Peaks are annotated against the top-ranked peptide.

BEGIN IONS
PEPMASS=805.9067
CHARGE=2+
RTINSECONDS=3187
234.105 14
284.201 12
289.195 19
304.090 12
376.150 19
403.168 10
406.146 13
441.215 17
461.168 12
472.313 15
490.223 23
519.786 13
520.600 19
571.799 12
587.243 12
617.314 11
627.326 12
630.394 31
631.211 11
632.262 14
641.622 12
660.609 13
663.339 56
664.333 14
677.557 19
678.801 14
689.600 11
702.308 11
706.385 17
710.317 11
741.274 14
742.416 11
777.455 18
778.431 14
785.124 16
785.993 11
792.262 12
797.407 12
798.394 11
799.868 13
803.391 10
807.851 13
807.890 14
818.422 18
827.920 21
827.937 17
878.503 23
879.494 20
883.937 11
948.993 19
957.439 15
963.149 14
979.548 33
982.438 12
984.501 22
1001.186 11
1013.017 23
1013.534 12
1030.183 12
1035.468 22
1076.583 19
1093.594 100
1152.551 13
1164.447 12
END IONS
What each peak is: 304.090 [b3], 630.394 [y6], 632.262 [b6], 777.455 [y7], 878.503 [y8], 979.548 [y9], 1093.594 [y10]
Likeliest peptide: GMDTINTTFGTAIIR
Conf.: very likely
Not ruled out: nothing close
Backbone bonds with an ion: 6 of 14
Neutral mass: 1609.799 Da
Order not shown by the fragments: G1-D3, T4-I5, G10-R15

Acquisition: The study asks how antifreeze protein III (AFP III) protects cynomolgus macaque sperm during cryopreservation. Sperm proteomes of three groups were compared: fresh sperm, sperm frozen-thawed without AFP III, and sperm frozen-thawed with 0.1 µg/ml AFP III. Sample conditions: organism: Macaca fascicularis; material: sperm. Cleaved with trypsin. Mass spectrometer: timsTOF Pro.